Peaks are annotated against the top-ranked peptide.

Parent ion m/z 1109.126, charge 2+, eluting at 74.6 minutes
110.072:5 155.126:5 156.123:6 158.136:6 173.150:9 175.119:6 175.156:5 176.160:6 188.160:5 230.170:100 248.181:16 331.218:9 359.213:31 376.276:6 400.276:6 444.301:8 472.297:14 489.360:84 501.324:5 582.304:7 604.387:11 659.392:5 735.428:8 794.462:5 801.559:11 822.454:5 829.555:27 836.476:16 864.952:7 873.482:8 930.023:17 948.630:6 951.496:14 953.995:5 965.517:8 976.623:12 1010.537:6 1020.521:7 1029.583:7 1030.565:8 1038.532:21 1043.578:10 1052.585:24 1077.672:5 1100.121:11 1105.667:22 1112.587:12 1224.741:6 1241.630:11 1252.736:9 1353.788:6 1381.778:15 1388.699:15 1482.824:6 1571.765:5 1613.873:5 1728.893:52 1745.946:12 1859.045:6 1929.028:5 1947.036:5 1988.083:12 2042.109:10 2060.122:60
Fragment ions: y2 489.360, y3 604.387, y4 735.428, y5 836.476, y6 965.517, y7 1112.587, y8 1241.630, y9 1388.699, y10 1745.946, y10++ 873.482, y11 1859.045, y11++ 930.023, b1 359.213, b2 472.297, b3 829.555, b4 976.623, b5 1105.667, b6 1252.736, b7 1381.778, b8 1482.824, b9 1613.873, b10 1728.893, b10++ 864.952, b11++ 1043.578, a1 331.218, a2 444.301, a3 801.559, a4 948.630, a5 1077.672, a6 1224.741, a7 1353.788, prec-H2O++ 1100.121, whole tag 230.170
Putative peptide: [+229.1629]-EIK[+229.1629]FEFETMDK[+229.1629]L
Estimated probability: 99%
PTMs: a TMT 6/10/11-plex tag on the N-terminus, a TMT 6/10/11-plex tag on K3 and a TMT 6/10/11-plex tag on K11
Theoretical neutral mass: 2216.2371 Da
Intensity explained: 66%
Bond coverage: 11 of 11
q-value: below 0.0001
Protein match: Ribulose bisphosphate carboxylase large chain (cbbL, Q31NB3)
Position in protein: 461-472
Measured neutral mass: 2216.237 Da
Order taken from the database: none

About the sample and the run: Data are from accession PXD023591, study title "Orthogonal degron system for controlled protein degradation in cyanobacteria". Organism(s): Synechococcus elongatus PCC 7942 = FACHB-805. Experimental condition: strain: PCC 7942; method: TMT labelling, nanoLC-MS/MS Q Exactive HF-X, HCD DDA; mixed conditions: uninduced, 2 h induced, 4 h induced degron system (3 replicates each). Proteolysis was carried out with trypsin.